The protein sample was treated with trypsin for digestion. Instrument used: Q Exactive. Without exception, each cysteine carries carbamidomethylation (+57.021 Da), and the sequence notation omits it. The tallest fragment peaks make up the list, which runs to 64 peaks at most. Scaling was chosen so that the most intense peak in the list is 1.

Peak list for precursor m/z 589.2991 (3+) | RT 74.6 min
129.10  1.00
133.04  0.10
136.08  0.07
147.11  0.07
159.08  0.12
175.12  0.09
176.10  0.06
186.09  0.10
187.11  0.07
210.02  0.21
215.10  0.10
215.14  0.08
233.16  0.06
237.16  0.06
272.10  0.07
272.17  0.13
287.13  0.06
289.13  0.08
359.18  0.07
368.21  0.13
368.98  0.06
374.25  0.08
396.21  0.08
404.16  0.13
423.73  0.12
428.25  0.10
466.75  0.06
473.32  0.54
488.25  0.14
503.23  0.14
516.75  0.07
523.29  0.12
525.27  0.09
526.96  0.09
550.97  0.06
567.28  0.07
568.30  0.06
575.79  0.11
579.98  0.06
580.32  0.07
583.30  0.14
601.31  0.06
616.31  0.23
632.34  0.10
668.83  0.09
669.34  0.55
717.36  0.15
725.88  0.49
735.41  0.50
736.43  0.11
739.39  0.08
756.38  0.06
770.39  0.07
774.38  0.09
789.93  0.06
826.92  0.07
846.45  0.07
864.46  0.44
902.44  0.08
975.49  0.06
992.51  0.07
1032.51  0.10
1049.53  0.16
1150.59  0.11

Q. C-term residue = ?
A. That is lysine (K).

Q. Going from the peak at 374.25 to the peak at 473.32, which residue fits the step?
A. That is a gap of 99.07, so it matches valine (V) (residue mass 99.07).

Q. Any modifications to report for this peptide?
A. The answer is no.

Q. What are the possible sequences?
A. CKDVLTGQEFDVRAK 99%

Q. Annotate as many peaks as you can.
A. 129.10 [y1-18], 133.04 [a1], 147.11 [y1], 159.08 [int TG], 186.09 [int GQ], 187.11 [int DV-28], 215.10 [int DV], 215.14 [int LT], 237.16 [y4^2], 272.10 [b2-17], 287.13 [int TGQ], 289.13 [b2], 359.18 [b6^2], 368.21 [y6^2], 374.25 [y3], 404.16 [b3], 423.73 [y7-18^2], 473.32 [y4], 488.25 [y8-17^2], 503.23 [b4], 516.75 [y9-17^2], 525.27 [y9^2], 567.28 [y10-17^2], 575.79 [y10^2], 616.31 [b5], 632.34 [y11^2], 717.36 [b6], 735.41 [y6], 739.39 [y13^2], 774.38 [b7], 846.45 [y7-18], 864.46 [y7], 902.44 [b8], 975.49 [y8-17], 992.51 [y8], 1032.51 [y9-17], 1049.53 [y9], 1150.59 [y10]

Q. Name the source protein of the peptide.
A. Glycerol-3-phosphate dehydrogenase, mitochondrial (GPD2, P43304, Homo sapiens), residues 270 to 284; number of other genes with the same peptide: 1.

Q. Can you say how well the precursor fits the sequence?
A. Error -4.2 ppm vs. calculated m/z 589.3016.